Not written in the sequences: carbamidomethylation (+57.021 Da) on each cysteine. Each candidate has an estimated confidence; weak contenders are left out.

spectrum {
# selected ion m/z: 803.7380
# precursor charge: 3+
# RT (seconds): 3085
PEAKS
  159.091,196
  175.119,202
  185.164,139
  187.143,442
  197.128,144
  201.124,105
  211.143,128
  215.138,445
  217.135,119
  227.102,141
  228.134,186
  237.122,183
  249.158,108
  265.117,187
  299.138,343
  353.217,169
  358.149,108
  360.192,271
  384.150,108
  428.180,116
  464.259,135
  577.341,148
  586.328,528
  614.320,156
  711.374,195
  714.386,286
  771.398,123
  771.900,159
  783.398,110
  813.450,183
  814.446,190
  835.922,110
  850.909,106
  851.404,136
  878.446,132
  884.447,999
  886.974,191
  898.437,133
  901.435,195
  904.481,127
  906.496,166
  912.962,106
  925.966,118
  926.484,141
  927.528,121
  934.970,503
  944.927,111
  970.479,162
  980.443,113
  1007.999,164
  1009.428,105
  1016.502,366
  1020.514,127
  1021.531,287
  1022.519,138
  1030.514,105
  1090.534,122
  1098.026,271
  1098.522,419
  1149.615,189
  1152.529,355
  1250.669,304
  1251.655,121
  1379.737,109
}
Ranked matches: {"LTYYTPEYQTKDTDILAAFR": "99%"}
Mods: none; Elemental formula: C111H165N25O35; Calculated mass: 2408.1900 Da; Intensity explained: 51%
Matched peaks: 175.119 (y1), 187.143 (a2), 197.128 (b2-H2O), 215.138 (b2), 227.102 (internal PE), 237.122 (internal TY-CO), 265.117 (internal TY), 360.192 (b3-H2O), 428.180 (internal TYY), 464.259 (y4), 577.341 (y5), 771.398 (y13^2), 771.900 (y13^2+i), 835.922 (y14^2), 884.447 (y15^2), 906.496 (y8), 925.966 (y16-H2O^2), 934.970 (y16^2), 1007.999 (y17-NH3^2), 1016.502 (y17^2), 1021.531 (y9), 1098.026 (y18^2), 1098.522 (y18^2+i), 1149.615 (y10), 1250.669 (y11)

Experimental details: The sample was taken from Nicotiana benthamiana. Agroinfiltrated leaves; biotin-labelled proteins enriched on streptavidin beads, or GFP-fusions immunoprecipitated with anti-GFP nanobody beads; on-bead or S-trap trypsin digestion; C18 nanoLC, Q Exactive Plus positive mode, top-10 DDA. Sample conditions: material: leaf; treatment: vehicle (DMSO). The peptides come from proteins digested with trypsin. Note that fragmentation was by HCD.